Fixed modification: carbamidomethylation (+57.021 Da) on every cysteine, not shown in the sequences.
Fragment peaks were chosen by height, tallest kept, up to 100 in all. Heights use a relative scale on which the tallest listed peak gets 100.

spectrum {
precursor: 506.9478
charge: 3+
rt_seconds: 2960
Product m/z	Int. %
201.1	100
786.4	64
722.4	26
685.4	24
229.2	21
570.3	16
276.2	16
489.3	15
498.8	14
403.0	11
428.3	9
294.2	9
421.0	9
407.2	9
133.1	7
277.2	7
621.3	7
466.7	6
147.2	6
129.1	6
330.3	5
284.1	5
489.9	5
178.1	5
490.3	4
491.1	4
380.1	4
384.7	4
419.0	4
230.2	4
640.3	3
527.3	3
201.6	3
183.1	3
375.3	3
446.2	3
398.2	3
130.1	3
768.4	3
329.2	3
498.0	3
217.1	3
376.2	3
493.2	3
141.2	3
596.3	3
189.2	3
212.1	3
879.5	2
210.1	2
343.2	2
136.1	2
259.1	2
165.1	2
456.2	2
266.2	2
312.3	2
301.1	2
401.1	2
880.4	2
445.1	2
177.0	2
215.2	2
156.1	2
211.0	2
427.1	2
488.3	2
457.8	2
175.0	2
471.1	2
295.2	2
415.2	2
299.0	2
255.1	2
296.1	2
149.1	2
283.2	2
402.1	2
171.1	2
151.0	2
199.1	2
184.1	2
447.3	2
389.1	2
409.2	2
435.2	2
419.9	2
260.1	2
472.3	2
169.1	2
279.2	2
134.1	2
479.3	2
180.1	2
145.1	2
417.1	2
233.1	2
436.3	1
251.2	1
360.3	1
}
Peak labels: y(3) +GPR (329.2), y(4) +V (428.3), y(5) +V (527.3), y(6) +L (640.3), b(4) (398.2), b(6) +PT (596.3), b(9) +PAN(+0.98) (879.5), b(4)-H2O (380.1)
Rank 1: TPQAPTPAN(+0.98)LVVGPR
Certainty: 0.40

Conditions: The sample was prepared from Mus musculus. Recorded for this sample: strain: embryonic stem cells; material: nuclear extract; genotype: FLAG-BMAL1 expressing; treatment: anti-FLAG immunoprecipitation; extract: anti-FLAG pull-down, on-bead tryptic digest. The peptides come from proteins digested with trypsin. Which instrument and fragmentation? LTQ Orbitrap and HCD. Expect fragment mass errors of up to 0.5 m/z.